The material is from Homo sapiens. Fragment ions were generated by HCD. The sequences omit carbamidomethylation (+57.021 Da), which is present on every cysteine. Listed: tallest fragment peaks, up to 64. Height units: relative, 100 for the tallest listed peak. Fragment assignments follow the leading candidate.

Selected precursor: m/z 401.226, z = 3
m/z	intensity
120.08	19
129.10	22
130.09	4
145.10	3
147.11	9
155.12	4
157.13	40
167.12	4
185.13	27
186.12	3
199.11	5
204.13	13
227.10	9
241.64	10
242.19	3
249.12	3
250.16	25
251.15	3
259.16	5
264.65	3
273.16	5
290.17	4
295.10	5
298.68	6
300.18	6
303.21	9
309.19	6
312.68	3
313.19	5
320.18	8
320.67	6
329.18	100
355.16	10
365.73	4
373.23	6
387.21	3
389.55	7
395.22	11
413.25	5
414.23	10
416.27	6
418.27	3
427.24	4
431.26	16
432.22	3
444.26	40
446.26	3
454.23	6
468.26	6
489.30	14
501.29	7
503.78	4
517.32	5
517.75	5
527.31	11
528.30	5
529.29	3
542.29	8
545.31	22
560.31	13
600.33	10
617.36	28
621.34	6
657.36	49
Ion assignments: 147.11 [y1 +K], 204.13 [y2 +G], 303.21 [y3 +V], 431.26 [y4 +Q], 560.31 [y5 +E], 657.36 [y6 +P], 329.18 [y6++], 242.19 [b2 +KI], 373.23 [b3 +M], 444.26 [b4 +A], 545.31 [b5 +T], 273.16 [b5++], 129.10 [y1-H2O], 130.09 [y1-NH3], 186.12 [y2-H2O], 413.25 [y4-H2O], 414.23 [y4-NH3], 542.29 [y5-H2O], 320.18 [y6-H2O++], 427.24 [b4-NH3], 527.31 [b5-H2O], 264.65 [b5-NH3++], 312.68 [b6-H2O++], 416.27 [a4], 517.32 [a5], 395.22 [parent-H2O+++], 199.11 [internal-TP], 227.10 [internal-PE], 355.16 [internal-PEQ], 454.23 [internal-PEQV]
Potential peptides:
#1 KIMATPEQVGK (prob. 99%)
Modified residues: none
Elemental formula: C52H92N14O16S
Intensity explained: 59%
Cleavages seen: 9 of 10
Species: Homo sapiens